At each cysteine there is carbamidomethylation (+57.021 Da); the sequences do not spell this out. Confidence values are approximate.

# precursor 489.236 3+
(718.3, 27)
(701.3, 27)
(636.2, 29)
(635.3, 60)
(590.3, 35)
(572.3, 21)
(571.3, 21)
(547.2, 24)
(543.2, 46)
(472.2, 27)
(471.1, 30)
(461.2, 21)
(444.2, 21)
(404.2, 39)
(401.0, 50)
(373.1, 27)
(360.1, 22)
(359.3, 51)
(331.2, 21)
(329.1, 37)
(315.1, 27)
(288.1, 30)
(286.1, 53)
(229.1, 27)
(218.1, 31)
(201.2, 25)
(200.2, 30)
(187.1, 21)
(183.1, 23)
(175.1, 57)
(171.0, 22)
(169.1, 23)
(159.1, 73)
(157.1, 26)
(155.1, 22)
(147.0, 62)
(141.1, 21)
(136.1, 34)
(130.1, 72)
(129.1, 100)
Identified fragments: 147.0: y1, 218.1: y2, 404.2: y3, 590.3: y5, 718.3: y6, 288.1: b2, 635.3: b5, 200.2: y2-H2O, 572.3: y5-H2O, 701.3: y6-NH3, 331.2: a3, 129.1: a1 or y1-H2O, 159.1: imm(W), 636.2: b5 M+1
Peptide matches:
1. RMAEM[Oxidation]IQADWAK: 0.98
Elemental formula: C62H100N18O19S2
Intensity explained: 41%
Backbone bonds with an ion: 7 of 11
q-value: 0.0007
Protein match: Dipeptide-binding protein (dppA, P23847)
Residues: 391-402
Taxon: Escherichia coli
Residues the ladder does not order: R1-M2, A3-M5, A8-D9

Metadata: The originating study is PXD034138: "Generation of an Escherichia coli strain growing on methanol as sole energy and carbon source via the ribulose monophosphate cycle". Sample from Escherichia coli. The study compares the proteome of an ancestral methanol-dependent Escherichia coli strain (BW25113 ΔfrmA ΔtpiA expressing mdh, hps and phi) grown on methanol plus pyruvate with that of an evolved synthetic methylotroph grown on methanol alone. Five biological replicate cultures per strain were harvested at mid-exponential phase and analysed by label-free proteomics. The sample: material: cells. Digestion enzyme: trypsin. Source instrument: Orbitrap Fusion Lumos. Fragments were measured at unit resolution, so match them within 0.5 m/z.